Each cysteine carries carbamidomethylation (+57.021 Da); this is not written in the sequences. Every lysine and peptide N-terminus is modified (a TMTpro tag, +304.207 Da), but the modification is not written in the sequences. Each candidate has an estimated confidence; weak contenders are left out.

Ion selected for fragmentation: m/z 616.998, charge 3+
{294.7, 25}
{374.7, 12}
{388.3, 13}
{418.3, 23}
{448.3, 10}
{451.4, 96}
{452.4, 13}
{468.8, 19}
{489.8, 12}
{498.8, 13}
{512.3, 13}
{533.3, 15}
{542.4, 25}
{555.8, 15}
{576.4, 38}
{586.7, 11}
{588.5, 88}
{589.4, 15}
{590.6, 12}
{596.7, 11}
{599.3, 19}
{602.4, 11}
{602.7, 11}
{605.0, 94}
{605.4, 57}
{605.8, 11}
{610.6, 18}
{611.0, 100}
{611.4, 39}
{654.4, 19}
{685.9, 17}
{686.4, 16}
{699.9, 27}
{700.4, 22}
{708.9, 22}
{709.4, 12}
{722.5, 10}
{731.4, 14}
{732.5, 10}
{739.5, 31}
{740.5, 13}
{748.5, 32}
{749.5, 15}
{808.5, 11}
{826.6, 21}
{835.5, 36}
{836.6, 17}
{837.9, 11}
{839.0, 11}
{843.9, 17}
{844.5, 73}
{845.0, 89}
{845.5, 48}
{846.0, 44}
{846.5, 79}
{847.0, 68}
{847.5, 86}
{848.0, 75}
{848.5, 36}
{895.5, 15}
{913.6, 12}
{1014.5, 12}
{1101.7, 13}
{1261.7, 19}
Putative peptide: TGIYSSTSCHK (secure)
Modified residues: only the fixed ones
Precursor neutral mass: 1847.972 Da
Annotation: y1 = 451.4, y2 = 588.5, y2 2+ = 294.7, y3 = 748.5, y3 2+ = 374.7, y4 = 835.5, y4 2+ = 418.3, y5 2+ = 468.8, y6 2+ = 512.3, y7 2+ = 555.8, y10 2+ = 722.5, b3 = 576.4, b4 = 739.5, b5 = 826.6, b6 = 913.6, b7 = 1014.5, b8 = 1101.7, b9 = 1261.7, b10 2+ = 699.9, b5-H2O = 808.5, b6-H2O = 895.5, b6-H2O 2+ = 448.3, b7-H2O 2+ = 498.8, b8-H2O 2+ = 542.4, precursor-H2O 3+ = 611.0, y1 isotope = 452.4, y2 isotope = 589.4, b4 isotope = 740.5, y3 isotope = 749.5, y4 isotope = 836.6

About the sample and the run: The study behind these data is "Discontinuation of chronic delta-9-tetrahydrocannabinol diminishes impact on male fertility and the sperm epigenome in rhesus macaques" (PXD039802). The sample originates from Macaca mulatta. Conditions of this sample: run type: fraction series; material: seminal fluid; mixed conditions: pre-THC, moderate THC, heavy THC and post-discontinuation samples plus pooled reference. Digestion enzyme: trypsin. Data acquired on Orbitrap Fusion. Fragment m/z values are accurate only to about 0.5.